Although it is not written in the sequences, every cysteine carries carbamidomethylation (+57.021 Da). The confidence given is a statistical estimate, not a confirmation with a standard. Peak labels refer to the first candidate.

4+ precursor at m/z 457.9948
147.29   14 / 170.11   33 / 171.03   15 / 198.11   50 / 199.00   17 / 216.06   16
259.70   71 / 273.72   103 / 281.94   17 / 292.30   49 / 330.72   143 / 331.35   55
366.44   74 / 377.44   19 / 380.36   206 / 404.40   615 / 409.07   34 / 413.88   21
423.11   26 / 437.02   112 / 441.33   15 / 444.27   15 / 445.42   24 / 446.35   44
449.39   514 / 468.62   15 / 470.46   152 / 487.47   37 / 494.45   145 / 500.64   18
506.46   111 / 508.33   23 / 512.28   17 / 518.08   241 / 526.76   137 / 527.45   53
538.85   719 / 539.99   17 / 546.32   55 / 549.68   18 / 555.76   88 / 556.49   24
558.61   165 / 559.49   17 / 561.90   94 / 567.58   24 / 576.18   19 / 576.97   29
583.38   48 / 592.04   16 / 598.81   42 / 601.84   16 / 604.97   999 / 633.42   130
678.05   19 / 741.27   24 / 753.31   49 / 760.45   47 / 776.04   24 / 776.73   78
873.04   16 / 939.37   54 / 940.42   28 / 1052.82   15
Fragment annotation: {"y5": 583.38, "y5++": 292.30, "y7 +GL": 753.31, "y8 +W": 939.37, "y8++": 470.46, "y9++ +I": 526.76, "y11++ +NV": 633.42, "y14+++ +GGH": 506.46, "b2-H2O": 198.11, "b5-H2O": 409.07, "b6-H2O++": 273.72, "b8-H2O++": 380.36, "b9-H2O++ or b9-NH3++": 437.02, "b10++ or y15+++": 538.85, "b11-H2O++ or b11-NH3++": 558.61, "y8 isotope": 940.42}
What it could be:
#1 QSPGGHNVIWGLHDALK (prob. 90%)
#2 QSPGGHNVIWGLHDAIK (prob. 5%)
I/L variants: identical fragment masses.
Mods: none; Calculated mass: 1827.9380 Da; Error: +6.6 ppm; Observed mass: 1827.950 Da; Residues whose order the peaks leave open: Q1-P3, G4-H6, N7-V8, G11-L12, H13-K17

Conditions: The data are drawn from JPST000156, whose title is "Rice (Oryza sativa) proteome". Species of origin: Oryza sativa. The sample: material: undifferentiated cultured cells; extract: tryptic digest; fraction: IEF fraction 5. Protein cleavage by trypsin. The peptides were measured on LTQ Orbitrap. Fragments were measured at unit resolution, so match them within 0.5 m/z.